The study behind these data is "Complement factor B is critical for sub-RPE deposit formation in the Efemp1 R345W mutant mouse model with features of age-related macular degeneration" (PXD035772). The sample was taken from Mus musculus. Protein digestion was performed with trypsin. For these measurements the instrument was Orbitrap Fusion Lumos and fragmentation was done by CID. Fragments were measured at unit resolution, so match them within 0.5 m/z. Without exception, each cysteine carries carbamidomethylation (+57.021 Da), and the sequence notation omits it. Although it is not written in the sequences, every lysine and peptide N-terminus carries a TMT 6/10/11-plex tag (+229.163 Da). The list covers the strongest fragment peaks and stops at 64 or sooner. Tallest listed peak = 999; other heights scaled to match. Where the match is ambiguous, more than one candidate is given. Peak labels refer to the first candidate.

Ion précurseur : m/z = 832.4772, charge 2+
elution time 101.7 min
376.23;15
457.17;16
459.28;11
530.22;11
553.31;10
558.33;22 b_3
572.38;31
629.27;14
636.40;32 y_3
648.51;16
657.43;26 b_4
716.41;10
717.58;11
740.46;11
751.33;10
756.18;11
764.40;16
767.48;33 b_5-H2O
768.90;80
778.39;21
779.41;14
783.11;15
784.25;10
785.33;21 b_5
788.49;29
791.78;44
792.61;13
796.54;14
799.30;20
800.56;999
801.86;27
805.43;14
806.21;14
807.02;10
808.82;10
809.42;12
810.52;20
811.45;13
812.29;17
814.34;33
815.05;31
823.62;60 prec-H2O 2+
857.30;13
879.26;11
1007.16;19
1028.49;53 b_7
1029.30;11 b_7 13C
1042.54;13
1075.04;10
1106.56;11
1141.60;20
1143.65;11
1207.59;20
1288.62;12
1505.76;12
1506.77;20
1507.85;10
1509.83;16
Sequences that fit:
1. NLTVQQDIM(ox)K 99%
Modified residues: oxidation on M9; Theoretical neutral mass: 1662.9380 Da; Backbone bonds with an ion: 4 of 9; Precursor neutral mass: 1662.940 Da; Order not fixed by the main ion series: N1-T3, Q6-D7, I8-K10